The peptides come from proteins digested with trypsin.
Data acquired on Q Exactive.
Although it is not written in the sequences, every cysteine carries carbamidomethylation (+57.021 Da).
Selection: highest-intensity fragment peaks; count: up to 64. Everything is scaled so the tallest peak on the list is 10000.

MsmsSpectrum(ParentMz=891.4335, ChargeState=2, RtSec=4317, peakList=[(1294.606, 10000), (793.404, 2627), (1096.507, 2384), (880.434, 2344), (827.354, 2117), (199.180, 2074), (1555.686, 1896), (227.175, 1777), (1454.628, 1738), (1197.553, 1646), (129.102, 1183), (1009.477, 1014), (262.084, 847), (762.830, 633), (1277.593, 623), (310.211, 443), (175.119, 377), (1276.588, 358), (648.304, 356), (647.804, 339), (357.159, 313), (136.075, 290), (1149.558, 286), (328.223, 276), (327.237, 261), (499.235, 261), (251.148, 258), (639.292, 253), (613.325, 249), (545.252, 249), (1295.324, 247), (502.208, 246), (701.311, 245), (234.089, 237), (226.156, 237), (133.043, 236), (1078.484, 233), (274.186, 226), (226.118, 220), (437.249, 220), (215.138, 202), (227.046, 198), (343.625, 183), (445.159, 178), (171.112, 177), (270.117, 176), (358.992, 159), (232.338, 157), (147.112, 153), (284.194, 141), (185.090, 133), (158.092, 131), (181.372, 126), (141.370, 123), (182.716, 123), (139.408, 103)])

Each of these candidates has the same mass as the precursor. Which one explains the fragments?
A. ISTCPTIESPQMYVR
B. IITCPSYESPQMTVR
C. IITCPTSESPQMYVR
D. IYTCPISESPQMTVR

Answer: C
How many b and y ions match? 6 for A, 10 for B, 14 for C and 3 for D.

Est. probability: 99%
Assignments: 1294.606: y11 | 793.404: y6 | 1096.507: y9 | 880.434: y7 | 199.180: a2 | 1555.686: y13 | 227.175: b2 | 1454.628: y12 | 1197.553: y10 | 1009.477: y8 | 262.084: int(TC) | 310.211: b3-H2O | 175.119: y1 | 1276.588: y11-H2O | 648.304: y11²⁺ 13C | 647.804: y11²⁺ | 357.159: int(PQM) | 136.075: immonium Y | 328.223: b3 | 639.292: y11-NH3²⁺ | 234.089: int(TC-CO) | 133.043: immonium C(cam) | 274.186: y2 | 226.118: int(PQ) | 437.249: y3 | 215.138: int(IT) | 185.090: int(SP) | 158.092: y1-NH3